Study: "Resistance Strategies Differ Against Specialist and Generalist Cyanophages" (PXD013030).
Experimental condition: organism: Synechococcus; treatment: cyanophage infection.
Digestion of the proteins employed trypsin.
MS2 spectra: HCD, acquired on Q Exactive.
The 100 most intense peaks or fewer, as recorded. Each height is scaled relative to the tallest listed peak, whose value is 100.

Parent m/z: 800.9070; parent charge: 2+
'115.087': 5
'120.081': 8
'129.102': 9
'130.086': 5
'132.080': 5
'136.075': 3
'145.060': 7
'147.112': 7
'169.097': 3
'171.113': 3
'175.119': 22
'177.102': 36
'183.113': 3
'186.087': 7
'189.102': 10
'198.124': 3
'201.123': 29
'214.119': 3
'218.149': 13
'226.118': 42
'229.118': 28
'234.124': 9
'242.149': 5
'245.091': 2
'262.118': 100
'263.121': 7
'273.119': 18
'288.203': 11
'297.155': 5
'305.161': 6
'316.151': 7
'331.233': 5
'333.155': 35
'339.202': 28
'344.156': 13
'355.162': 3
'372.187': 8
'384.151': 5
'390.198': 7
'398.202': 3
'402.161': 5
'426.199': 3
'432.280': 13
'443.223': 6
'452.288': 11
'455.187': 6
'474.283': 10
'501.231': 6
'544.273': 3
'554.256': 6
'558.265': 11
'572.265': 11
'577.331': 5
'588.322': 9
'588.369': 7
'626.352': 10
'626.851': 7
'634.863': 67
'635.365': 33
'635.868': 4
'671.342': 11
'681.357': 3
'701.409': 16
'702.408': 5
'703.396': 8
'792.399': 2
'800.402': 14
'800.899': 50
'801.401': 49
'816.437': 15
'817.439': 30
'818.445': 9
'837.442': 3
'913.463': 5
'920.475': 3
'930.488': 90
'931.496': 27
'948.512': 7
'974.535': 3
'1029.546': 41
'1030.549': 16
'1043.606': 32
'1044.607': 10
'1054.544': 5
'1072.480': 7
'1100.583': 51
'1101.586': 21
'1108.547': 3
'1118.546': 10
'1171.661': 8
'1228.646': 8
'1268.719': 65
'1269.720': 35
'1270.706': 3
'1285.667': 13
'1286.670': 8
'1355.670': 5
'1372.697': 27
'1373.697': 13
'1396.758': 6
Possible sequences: {"VESGQAVNDLNWLR": "99%"}
Calculated mass: 1599.8005 Da; Bonds covered: 12 of 13; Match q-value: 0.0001; Measured neutral mass: 1599.799 Da; Stretches of unproven order: V1-E2
Marked peaks: [(175.12, "y_1"), (288.20, "y_2"), (474.28, "y_3"), (588.32, "y_4"), (701.41, "y_5"), (816.44, "y_6"), (930.49, "y_7"), (1029.55, "y_8"), (1100.58, "y_9"), (1228.65, "y_10"), (1285.67, "y_11"), (1372.70, "y_12"), (229.12, "b_2"), (316.15, "b_3"), (501.23, "b_5"), (572.27, "b_6"), (671.34, "b_7"), (1355.67, "y_12-17"), (355.16, "b_4-18"), (554.26, "b_6-18"), (201.12, "a_2"), (544.27, "a_6"), (273.12, "internal SGQ"), (344.16, "internal SGQA"), (402.16, "internal ESGQ"), (702.41, "y_5+i"), (931.50, "y_7+i"), (1030.55, "y_8+i"), (1101.59, "y_9+i"), (1286.67, "y_11+i"), (1373.70, "y_12+i")]